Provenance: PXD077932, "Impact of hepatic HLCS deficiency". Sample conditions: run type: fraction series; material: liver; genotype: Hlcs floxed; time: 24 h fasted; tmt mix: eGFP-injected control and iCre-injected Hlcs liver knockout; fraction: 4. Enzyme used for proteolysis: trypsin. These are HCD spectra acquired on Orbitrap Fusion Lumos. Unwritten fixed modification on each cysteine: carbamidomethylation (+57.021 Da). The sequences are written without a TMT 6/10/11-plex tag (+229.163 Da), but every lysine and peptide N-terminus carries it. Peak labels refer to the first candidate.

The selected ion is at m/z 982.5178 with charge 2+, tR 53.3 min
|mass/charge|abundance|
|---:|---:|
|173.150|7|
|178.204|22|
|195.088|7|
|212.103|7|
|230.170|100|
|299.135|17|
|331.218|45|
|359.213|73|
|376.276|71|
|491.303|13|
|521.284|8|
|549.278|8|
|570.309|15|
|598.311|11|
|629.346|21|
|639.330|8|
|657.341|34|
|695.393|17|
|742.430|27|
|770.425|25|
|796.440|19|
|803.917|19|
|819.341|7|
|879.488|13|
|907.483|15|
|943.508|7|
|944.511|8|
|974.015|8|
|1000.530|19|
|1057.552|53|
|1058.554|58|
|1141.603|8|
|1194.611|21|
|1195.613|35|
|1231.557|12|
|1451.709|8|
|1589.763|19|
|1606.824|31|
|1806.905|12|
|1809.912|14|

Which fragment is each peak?
y1 +K 376.276, y2 +D 491.303, y4 +GF 695.393, y5 +T 796.440, y6 +F 943.508, y7 +G 1000.530, y8 +G 1057.552, y9 +H 1194.611, b1 +E 359.213, b3 +PN 570.309, b4 +S 657.341, b5 +L 770.425, b6 +H 907.483, b4-H2O 639.330, a1 331.218, a4 629.346, a5 742.430, a6 879.488, int. HG 195.088, int. PN 212.103, int. PNS 299.135, int. PNSLH 549.278, tag ion 230.170, y6 iso1 944.511, y8 iso1 1058.554

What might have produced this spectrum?
1. EPNSLHGGFTGFDK [0.99]

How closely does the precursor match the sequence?
m/z calculated: 982.5175. Resulting error: +0.3 ppm.